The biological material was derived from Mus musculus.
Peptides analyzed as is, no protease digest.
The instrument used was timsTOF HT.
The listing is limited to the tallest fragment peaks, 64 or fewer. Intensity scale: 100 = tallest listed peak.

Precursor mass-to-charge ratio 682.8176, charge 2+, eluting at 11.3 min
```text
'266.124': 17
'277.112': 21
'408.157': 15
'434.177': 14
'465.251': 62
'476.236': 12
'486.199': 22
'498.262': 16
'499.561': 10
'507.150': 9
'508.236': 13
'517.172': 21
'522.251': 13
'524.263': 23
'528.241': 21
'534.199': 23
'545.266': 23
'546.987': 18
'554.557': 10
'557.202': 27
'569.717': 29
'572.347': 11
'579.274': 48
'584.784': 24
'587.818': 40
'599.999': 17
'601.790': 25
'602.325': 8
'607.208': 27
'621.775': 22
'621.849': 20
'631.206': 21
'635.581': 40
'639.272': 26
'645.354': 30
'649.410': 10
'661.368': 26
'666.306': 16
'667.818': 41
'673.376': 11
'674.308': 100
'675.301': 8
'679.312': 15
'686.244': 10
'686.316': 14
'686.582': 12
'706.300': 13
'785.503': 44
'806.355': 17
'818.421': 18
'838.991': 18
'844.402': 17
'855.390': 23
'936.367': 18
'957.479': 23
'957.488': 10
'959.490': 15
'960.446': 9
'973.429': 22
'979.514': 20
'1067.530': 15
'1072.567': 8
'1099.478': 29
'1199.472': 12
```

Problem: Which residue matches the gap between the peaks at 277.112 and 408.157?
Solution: The two peaks differ by 131.045; this matches methionine (M), residue mass 131.040.

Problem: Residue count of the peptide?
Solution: Length: 12 residues.

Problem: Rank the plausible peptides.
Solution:
  HQKEYSAIMNGS [very strong]

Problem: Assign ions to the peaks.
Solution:
- 266.12: b2
- 277.11: y3
- 408.16: y4
- 601.79: b10²⁺
- 621.78: b11-NH3²⁺
- 674.31: parent-NH3²⁺
- 679.31: y7
- 686.32: b5
- 844.40: b7
- 957.48: b8